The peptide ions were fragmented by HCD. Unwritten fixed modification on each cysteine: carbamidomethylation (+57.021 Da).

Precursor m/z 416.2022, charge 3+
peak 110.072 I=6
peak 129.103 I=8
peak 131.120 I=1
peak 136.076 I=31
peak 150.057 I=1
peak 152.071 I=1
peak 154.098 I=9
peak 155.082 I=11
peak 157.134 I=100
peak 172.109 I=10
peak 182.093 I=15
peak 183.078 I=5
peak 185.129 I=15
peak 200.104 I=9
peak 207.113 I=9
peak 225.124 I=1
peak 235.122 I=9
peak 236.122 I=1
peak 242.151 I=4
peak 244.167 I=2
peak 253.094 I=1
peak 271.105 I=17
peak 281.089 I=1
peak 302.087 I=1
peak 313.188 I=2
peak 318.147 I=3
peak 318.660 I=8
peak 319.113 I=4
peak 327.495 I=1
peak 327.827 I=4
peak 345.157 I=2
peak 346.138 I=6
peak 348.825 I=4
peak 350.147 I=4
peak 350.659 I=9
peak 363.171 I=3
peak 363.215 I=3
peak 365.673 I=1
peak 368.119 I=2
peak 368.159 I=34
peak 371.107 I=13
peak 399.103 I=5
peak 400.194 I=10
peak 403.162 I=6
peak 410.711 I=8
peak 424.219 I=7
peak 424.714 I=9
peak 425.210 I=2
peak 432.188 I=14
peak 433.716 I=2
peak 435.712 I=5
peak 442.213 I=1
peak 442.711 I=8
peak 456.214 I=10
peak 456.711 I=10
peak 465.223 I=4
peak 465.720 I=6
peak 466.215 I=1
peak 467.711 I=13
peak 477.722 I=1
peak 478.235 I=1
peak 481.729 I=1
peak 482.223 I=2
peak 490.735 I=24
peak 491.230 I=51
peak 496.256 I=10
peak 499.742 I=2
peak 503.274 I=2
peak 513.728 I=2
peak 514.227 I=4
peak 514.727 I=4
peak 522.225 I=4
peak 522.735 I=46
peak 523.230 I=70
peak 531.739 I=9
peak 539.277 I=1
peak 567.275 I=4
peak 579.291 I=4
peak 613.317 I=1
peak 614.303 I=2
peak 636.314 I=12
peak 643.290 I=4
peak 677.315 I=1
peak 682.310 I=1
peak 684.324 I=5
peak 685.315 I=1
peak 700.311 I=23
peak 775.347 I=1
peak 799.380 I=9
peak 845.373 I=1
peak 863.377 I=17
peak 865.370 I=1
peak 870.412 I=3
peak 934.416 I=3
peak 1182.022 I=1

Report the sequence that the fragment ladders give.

The precursor is at m/z 416.2022, its charge is 3+, and its neutral mass is 1245.585 Da.

y series (read from the C-terminus; start 19.018, water plus a proton):
y2 271.105: +252.087 = a gap, perhaps D + H
y3 368.159: +97.054 = P
y4 496.256: +128.097 = K
y5 643.290: +147.034 = M(+15.99)
y6 700.311: +57.021 = G
y7 863.377: +163.066 = Y
y8 934.416: +71.039 = A
Last y ion to whole peptide (MH+): 312.18 = a gap of unknown composition

b ladder, starting at 1.007 for a proton, read from the N-terminus:
b2 185.129: +184.122 = a gap, perhaps A + L/I
b3 313.188: +128.059 = Q

From these steps alone: <gap 184.122>QAYGM(ox)KP<gap 252.087>.

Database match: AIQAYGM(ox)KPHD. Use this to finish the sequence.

- AI: calculated 184.121, observed 184.122
- HD: calculated 252.086, observed 252.087
The whole peptide comes to 1245.581 Da, against 1245.585 measured.

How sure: near certain, 99%
Explained peaks:
110.072 → immonium H
136.076 → immonium Y
157.134 → a2
172.109 → int(QA-28)
185.129 → b2
200.104 → int(QA)
235.122 → int(PH)
242.151 → int(IQ)
253.094 → y2-18
271.105 → y2
313.188 → b3
318.660 → y6-64^2
350.147 → y3-18
350.659 → y6^2
363.171 → int(QAY)
363.215 → int(KPH)
368.159 → y3
400.194 → y7-64^2
432.188 → y7^2
435.712 → y8-64^2
467.711 → y8^2
496.256 → y4
499.742 → y9-64^2
522.735 → y9-18^2
523.230 → y9-17^2
531.739 → y9^2
579.291 → y5-64
636.314 → y6-64
643.290 → y5
700.311 → y6
799.380 → y7-64
845.373 → y7-18
863.377 → y7
870.412 → y8-64
934.416 → y8